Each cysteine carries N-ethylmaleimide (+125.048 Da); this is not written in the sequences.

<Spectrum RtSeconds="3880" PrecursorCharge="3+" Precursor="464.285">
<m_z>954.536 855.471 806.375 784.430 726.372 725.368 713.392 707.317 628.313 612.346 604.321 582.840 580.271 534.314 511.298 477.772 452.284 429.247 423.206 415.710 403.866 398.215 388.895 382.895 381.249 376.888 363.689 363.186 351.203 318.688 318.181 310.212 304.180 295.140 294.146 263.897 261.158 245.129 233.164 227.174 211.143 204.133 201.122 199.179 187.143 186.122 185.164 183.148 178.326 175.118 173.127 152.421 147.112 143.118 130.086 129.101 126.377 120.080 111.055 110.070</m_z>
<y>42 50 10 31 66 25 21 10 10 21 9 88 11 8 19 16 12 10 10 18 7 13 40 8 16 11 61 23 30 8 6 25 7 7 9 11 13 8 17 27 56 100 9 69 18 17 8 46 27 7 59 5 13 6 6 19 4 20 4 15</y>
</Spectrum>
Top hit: ILPLVAATTLGHGK
Reliability: low, 50%
Also possible: LLPLVAATTLGHGK (low, 50%)
The sequence fits with Ile and with Leu.
Neutral mass: 1389.833 Da
Annotation for the first candidate: 110.070 = Imm-H | 129.101 = y1-H2O | 130.086 = y1-NH3 | 147.112 = y1 | 183.148 = internal-LP-CO | 186.122 = y2-H2O | 199.179 = a2 | 204.133 = y2 | 211.143 = internal-LP | 227.174 = b2 | 310.212 = internal-PLV | 381.249 = internal-PLVA | 388.895 = y12+++ | 398.215 = y4 | 452.284 = internal-PLVAA | 477.772 = y10++ | 511.298 = y5 | 534.314 = y11++ | 582.840 = y12++ | 612.346 = y6 | 713.392 = y7 | 784.430 = y8 | 855.471 = y9 | 954.536 = y10

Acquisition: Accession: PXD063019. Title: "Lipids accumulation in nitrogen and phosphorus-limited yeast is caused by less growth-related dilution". The study's record names Yarrowia lipolytica and Rhodotorula toruloides. The proteins were cleaved with trypsin. Ion dissociation was performed by HCD.